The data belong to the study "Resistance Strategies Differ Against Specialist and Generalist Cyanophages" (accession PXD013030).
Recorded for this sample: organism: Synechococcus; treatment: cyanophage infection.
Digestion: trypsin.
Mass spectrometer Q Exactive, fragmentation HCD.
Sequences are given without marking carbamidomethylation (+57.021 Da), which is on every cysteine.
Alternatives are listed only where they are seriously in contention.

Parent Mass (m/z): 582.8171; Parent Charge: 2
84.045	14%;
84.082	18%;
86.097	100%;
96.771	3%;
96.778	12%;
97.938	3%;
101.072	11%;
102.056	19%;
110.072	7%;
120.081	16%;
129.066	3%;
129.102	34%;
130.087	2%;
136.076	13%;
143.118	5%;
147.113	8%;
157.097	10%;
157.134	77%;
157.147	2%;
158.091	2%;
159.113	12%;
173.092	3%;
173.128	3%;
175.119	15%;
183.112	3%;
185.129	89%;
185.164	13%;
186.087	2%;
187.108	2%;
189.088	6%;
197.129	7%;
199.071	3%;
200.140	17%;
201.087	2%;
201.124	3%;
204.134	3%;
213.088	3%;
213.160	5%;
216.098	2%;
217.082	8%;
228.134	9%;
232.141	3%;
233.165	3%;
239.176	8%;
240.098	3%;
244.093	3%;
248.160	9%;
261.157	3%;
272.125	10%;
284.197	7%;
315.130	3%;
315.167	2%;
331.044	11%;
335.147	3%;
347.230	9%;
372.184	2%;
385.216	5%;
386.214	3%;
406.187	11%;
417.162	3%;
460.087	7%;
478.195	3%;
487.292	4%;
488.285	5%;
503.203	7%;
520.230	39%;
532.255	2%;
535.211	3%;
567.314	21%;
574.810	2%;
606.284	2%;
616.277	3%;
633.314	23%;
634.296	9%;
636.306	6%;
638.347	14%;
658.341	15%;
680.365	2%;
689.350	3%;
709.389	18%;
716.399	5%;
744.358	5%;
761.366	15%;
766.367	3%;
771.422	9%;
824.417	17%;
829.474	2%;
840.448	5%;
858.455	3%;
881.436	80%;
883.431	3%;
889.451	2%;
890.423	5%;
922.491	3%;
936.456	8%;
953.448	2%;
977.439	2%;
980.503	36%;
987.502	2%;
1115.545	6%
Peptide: ALVGDAAGYVTK (secure)
Formula: C52H85N13O17
Error: +0.9 ppm
Share of listed intensity explained: 58%
Bond coverage: 9 of 11
Peptide ends: one end was not made by the enzyme
Order not shown by the fragments: A1-L2, G8-Y9
Marked peaks:
86.10 Imm-L/I
185.13 b2
881.44 y9
157.13 a2
980.50 y10
129.10 y1-H2O
567.31 y5
84.08 Imm-K-NH3
709.39 y7
824.42 y8
638.35 y6
136.08 Imm-Y
185.16 int LV-CO
101.07 int AG-CO
272.13 int VGD
157.10 int VG
248.16 y2
347.23 y3
147.11 y1
284.20 b3
213.16 int LV
315.13 int GDAA
244.09 int GDA
173.13 int VT-CO
201.12 int VT
183.11 int VT-H2O
129.07 int AG
130.09 y1-NH3